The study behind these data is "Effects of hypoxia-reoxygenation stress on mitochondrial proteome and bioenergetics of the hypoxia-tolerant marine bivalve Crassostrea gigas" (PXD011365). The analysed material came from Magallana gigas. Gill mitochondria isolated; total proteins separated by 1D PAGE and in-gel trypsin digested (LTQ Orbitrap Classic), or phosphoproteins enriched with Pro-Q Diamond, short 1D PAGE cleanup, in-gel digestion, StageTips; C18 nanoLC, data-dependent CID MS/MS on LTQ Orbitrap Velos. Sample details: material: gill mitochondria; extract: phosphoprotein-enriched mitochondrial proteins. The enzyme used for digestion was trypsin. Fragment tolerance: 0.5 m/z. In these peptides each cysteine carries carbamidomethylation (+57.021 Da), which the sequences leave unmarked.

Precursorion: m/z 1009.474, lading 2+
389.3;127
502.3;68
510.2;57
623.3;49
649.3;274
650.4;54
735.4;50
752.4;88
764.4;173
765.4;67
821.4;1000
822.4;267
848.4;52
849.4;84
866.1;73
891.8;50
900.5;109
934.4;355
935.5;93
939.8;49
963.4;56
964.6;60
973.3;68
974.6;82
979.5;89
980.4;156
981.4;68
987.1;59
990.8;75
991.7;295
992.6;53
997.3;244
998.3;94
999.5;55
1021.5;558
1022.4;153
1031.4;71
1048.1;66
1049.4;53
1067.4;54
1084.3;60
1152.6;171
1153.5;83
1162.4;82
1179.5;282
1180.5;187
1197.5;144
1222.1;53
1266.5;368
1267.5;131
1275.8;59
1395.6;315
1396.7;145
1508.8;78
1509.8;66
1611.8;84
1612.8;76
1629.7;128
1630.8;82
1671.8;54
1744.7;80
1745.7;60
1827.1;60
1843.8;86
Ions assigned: y3 at 389.3; y4 at 502.3; y5 at 649.3; y6 at 764.4; y7 at 821.4; y8 at 934.4; y9 at 1021.5; y10 at 1152.6; y11 at 1266.5; y12 at 1395.6; y13 at 1508.8; y14 at 1671.8; y15++ at 900.5; b4 at 510.2; b5 at 623.3; b6 at 752.4; b8 at 997.3; b9 at 1084.3; b10 at 1197.5; b14 at 1629.7; b15 at 1744.7; b16 at 1843.8; b6-NH3 at 735.4; b7-H2O at 848.4; b7-NH3 at 849.4; b8-H2O at 979.5; b8-NH3 at 980.4; b9-NH3 at 1067.4; b10-H2O at 1179.5; b14-H2O at 1611.8; y5 isotope at 650.4; y6 isotope at 765.4; y7 isotope at 822.4; y8 isotope at 935.5; b8-NH3 isotope at 981.4; b8 isotope at 998.3; y9 isotope at 1022.4; y10 isotope at 1153.5; b10-H2O isotope at 1180.5; y11 isotope at 1267.5; y12 isotope at 1396.7; y13 isotope at 1509.8; b14-H2O isotope at 1612.8; b14 isotope at 1630.8; b15 isotope at 1745.7
Assignment: MSQYLENMSIGDFIDVR (confident)
Modifications: none | Monoisotopic mass: 2016.9285 Da | Backbone bonds with an ion: 15 of 16 | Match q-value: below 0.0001